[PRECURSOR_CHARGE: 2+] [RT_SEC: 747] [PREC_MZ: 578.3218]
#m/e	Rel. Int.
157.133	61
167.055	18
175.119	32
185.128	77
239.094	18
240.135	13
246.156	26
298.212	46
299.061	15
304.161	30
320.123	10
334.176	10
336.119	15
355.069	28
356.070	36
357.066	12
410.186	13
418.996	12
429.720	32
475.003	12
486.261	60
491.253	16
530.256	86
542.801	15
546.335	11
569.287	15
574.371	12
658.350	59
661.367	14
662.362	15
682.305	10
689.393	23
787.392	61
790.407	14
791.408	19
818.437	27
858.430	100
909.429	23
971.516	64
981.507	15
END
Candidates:
* ALLAQ[+0.9840]KPEER - 99%
Formula: C50H86N14O17; Intensity explained: 62%; Bonds covered: 8 of 9; Order not fixed by the main ion series: P7-E8
Peak labels: y1 at 175.119, y2 at 304.161, y4 at 530.256, y5 at 658.350, y6 at 787.392, y7 at 858.430, y7++ at 429.720, y8 at 971.516, y8++ at 486.261, y9++ at 542.801, b2 at 185.128, b3 at 298.212, a2 at 157.133

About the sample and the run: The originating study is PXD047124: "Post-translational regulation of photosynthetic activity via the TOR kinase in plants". The sample under study is from Nicotiana benthamiana. Proteolysis: trypsin. Run on Q Exactive, fragmented with HCD.